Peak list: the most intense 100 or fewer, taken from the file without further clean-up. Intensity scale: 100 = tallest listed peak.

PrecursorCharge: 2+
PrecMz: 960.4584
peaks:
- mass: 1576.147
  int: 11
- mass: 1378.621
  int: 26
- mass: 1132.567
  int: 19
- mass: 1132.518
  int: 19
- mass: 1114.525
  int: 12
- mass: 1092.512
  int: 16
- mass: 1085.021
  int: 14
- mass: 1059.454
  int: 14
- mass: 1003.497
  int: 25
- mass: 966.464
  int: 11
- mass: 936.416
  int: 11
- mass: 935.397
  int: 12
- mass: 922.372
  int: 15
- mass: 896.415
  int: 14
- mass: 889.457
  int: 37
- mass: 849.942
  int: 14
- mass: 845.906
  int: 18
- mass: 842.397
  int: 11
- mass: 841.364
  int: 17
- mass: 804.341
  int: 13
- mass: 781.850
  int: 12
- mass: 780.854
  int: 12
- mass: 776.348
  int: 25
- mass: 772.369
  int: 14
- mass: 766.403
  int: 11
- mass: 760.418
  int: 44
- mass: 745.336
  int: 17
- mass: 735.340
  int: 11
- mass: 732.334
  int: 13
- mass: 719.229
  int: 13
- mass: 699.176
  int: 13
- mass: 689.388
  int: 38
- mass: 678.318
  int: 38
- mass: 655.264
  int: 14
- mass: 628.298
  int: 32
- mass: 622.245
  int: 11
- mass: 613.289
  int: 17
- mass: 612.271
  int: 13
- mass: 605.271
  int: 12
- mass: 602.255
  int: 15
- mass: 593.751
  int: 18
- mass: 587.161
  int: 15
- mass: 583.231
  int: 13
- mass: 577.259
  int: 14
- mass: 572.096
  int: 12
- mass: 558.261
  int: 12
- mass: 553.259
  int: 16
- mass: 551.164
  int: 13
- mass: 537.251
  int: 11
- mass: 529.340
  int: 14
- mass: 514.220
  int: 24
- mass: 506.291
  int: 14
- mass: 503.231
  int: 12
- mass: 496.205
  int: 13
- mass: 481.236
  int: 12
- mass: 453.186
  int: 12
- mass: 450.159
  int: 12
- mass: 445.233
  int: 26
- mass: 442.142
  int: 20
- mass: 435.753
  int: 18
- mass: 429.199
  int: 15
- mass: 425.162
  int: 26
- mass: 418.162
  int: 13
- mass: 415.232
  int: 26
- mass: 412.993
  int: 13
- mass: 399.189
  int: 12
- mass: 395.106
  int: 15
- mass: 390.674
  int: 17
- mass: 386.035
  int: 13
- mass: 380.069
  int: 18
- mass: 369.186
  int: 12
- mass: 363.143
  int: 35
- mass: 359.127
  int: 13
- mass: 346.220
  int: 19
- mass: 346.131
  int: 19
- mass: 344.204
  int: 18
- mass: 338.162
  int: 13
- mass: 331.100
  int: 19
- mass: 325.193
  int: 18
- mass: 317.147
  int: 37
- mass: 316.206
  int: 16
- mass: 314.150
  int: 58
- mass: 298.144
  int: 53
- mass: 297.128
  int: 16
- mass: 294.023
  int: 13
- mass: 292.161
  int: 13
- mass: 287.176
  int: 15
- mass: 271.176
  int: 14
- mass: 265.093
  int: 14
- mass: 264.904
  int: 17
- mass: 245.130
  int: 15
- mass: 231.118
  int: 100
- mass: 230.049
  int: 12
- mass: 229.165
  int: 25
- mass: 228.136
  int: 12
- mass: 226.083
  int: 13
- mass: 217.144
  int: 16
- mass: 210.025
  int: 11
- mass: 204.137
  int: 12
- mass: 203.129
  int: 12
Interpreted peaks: y4 at 529.340; y5 at 689.388; y6 at 760.418; y7 at 889.457; y8 at 1003.497; y9 at 1132.567; b2 at 231.118; b3 at 344.204; b4 at 415.232; y2-NH3 at 271.176; y9-H2O at 1114.525; y9-NH3(2+) at 558.261; a3 at 316.206
Top hit: VMIAQNMENEAC[Carbamidomethyl]QILR
Assignment confidence: 99%
Modified residues: carbamidomethylation on C12; Chemical formula: C78H134N24O26S3; Monoisotopic mass: 1918.9063 Da; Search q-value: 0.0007; Source protein: Protein MNE1 (MNE1, P24720); Protein positions: 272-287; Species: Saccharomyces cerevisiae

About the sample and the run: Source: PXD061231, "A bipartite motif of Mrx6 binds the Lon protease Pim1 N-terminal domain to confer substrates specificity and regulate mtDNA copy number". Origin (species): Saccharomyces cerevisiae. Sample details: material: mitochondria. Proteolytic enzyme: trypsin. Measurements were performed with impact II as the instrument. Peaks come from MaxQuant's processed lists, in which most multiply charged fragments are given as 1+.